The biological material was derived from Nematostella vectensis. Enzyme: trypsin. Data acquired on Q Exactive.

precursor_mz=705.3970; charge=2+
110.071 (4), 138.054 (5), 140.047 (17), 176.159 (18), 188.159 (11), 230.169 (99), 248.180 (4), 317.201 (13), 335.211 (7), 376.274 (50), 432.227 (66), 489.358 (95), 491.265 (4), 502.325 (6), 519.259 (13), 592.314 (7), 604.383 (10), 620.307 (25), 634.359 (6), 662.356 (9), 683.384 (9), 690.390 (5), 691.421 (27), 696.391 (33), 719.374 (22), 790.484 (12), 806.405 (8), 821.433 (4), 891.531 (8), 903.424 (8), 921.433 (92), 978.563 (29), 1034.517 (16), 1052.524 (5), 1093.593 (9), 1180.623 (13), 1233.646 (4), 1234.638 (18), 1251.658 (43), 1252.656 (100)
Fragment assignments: 230.169 -> intact tag | 489.358 -> y2 | 921.433 -> b7 | 432.227 -> b2 | 376.274 -> y1 | 696.391 -> parent-H2O^2+ | 978.563 -> y7 | 691.421 -> y4 | 620.307 -> b4 | 719.374 -> b5 | 1034.517 -> b8 | 317.201 -> b1 | 519.259 -> b3 | 790.484 -> y5 | 604.383 -> y3 | 1093.593 -> y8 | 891.531 -> y6 | 903.424 -> b7-H2O | 806.405 -> b6 | 592.314 -> a4 | 491.265 -> a3
First choice: (+229.16)-SDSTVSDIK(+229.16) (prob. 0.99)
Modifications: a TMT 6/10/11-plex tag on the N-terminus and a TMT 6/10/11-plex tag on K9 | Molecular formula: C54[13C]8H106N12[15N]2O22 | Matched intensity: 69% | Measured neutral mass: 1408.779 Da | Order not shown by the fragments: none